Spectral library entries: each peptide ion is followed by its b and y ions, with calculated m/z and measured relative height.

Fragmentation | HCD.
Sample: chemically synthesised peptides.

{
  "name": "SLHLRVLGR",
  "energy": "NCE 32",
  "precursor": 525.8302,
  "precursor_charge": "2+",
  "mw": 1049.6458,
  "peakList": [[175.119, 999, "y1"], [201.123, 136, "b2"], [232.140, 227, "y2"], [338.182, 749, "b3"], [345.224, 159, "y3"], [357.243, 136, "y6++"], [425.772, 568, "y7++"], [444.293, 363, "y4"], [451.266, 204, "b4"], [482.314, 114, "y8++"], [600.394, 68, "y5"], [607.367, 136, "b5"], [706.436, 136, "b6"], [713.478, 68, "y6"], [819.520, 136, "b7"], [876.541, 522, "b8"]]
}

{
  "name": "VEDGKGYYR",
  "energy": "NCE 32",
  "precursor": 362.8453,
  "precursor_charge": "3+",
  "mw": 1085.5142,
  "peakList": [[175.119, 210, "y1"], [229.118, 30, "b2"], [265.134, 10, "b5++"], [338.182, 110, "y2"], [343.685, 50, "y5++"], [372.195, 110, "y6++"], [429.709, 60, "y7++"], [494.230, 10, "y8++"], [501.246, 120, "y3"], [558.267, 999, "y4"], [686.362, 50, "y5"], [743.383, 100, "y6"], [858.410, 20, "y7"]]
}

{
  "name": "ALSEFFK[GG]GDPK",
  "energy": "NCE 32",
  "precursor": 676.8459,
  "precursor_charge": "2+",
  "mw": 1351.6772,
  "peakList": [[147.113, 130, "y1"], [185.128, 260, "b2"], [244.166, 999, "y2"], [272.160, 90, "b3"], [359.193, 20, "y3"], [401.203, 30, "b4"], [416.214, 160, "y4"], [476.748, 40, "y7++"], [548.271, 20, "b5"], [584.785, 40, "y9++"], [641.327, 30, "y10++"], [658.352, 150, "y5"], [695.340, 20, "b6"], [805.420, 270, "y6"], [937.478, 70, "b7"], [952.489, 350, "y7"], [1081.531, 130, "y8"], [1109.526, 110, "b9"], [1168.563, 500, "y9"]]
}

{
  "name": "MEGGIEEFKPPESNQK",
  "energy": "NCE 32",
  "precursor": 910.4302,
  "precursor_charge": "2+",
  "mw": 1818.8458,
  "peakList": [[147.113, 40, "y1"], [261.090, 100, "b2"], [275.171, 20, "y2"], [318.112, 30, "b3"], [375.133, 150, "b4"], [389.214, 30, "y3"], [476.246, 90, "y4"], [488.217, 50, "b5"], [605.289, 40, "y5"], [617.260, 40, "b6"], [666.825, 30, "y11++"], [702.342, 90, "y6"], [723.367, 20, "y12++"], [746.303, 60, "b7"], [751.878, 30, "y13++"], [780.389, 110, "y14++"], [799.394, 999, "y7"], [844.910, 40, "y15++"], [893.371, 50, "b8"], [927.489, 150, "y8"], [1021.466, 30, "b9"], [1074.558, 110, "y9"], [1118.519, 20, "b10"], [1203.600, 80, "y10"], [1332.643, 120, "y11"], [1344.614, 20, "b12"], [1445.727, 10, "y12"], [1559.770, 20, "y14"]]
}

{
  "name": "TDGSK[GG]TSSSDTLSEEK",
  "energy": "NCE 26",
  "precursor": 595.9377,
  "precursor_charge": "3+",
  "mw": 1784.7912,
  "peakList": [[147.113, 50, "y1"], [217.082, 579, "b2"], [274.103, 50, "b3"], [276.155, 90, "y2"], [303.161, 40, "y5++"], [353.685, 40, "y6++"], [361.135, 30, "b4"], [405.198, 50, "y3"], [454.714, 60, "y8++"], [483.212, 40, "b9++"], [492.230, 440, "y4"], [540.726, 70, "b10++"], [541.746, 40, "y10++"], [591.249, 50, "b11++"], [603.273, 60, "b5"], [605.314, 320, "y5"], [704.321, 120, "b6"], [706.362, 340, "y6"], [713.339, 210, "y12++"], [756.855, 110, "y13++"], [785.366, 999, "y14++"], [791.353, 90, "b7"], [821.389, 390, "y7"], [842.879, 310, "y15++"], [908.421, 400, "y8"], [995.453, 330, "y9"], [1080.444, 50, "b10"], [1082.485, 190, "y10"], [1181.492, 40, "b11"], [1183.532, 140, "y11"]]
}

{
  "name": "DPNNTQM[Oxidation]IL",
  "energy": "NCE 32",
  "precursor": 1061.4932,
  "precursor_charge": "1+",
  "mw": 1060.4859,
  "peakList": [[327.130, 360, "b3"], [392.221, 420, "y3"], [441.173, 779, "b4"], [542.221, 999, "b5"], [670.279, 809, "b6"], [817.315, 819, "b7"], [930.399, 300, "b8"]]
}

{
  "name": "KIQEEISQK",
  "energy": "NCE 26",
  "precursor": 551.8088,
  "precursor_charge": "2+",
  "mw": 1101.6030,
  "peakList": [[147.113, 285, "y1"], [242.186, 143, "b2"], [275.171, 143, "y2"], [362.203, 285, "y3"], [475.287, 285, "y4"], [604.330, 285, "y5"], [628.330, 285, "b5"], [733.373, 285, "y6"], [741.414, 428, "b6"], [828.446, 285, "b7"], [861.431, 999, "y7"], [956.505, 428, "b8"], [974.515, 856, "y8"]]
}

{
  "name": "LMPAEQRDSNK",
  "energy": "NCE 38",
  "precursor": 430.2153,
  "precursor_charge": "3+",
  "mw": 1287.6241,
  "peakList": [[147.113, 360, "y1"], [245.132, 170, "b2"], [261.156, 120, "y2"], [348.188, 190, "y3"], [374.191, 40, "y6++"], [438.712, 120, "y7++"], [463.215, 50, "y4"], [474.231, 410, "y8++"], [514.745, 40, "b9++"], [522.757, 500, "y9++"], [747.374, 420, "y6"], [876.417, 579, "y7"], [947.454, 999, "y8"], [1044.507, 30, "y9"]]
}

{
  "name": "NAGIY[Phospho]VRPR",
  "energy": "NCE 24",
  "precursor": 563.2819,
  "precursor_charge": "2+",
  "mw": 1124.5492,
  "peakList": [[175.119, 50, "y1"], [186.087, 450, "b2"], [243.109, 430, "b3"], [272.172, 150, "y2"], [356.193, 180, "b4"], [385.689, 70, "y5++"], [428.273, 180, "y3"], [442.231, 80, "y6++"], [470.742, 919, "y7++"], [506.260, 519, "y8++"], [527.341, 260, "y4"], [599.223, 170, "b5"], [698.291, 80, "b6"], [770.371, 999, "y5"], [854.392, 100, "b7"], [883.455, 200, "y6"], [940.476, 739, "y7"], [1011.514, 10, "y8"]]
}

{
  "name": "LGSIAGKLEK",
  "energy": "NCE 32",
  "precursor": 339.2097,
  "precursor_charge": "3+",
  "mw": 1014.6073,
  "peakList": [[147.113, 280, "y1"], [171.113, 120, "b2"], [258.145, 240, "b3"], [276.155, 150, "y2"], [323.200, 50, "y6++"], [379.742, 30, "y7++"], [389.239, 280, "y3"], [451.769, 30, "y9++"], [499.287, 250, "b6"], [517.334, 80, "y4"], [574.356, 490, "y5"], [627.382, 80, "b7"], [645.393, 999, "y6"], [758.477, 110, "y7"]]
}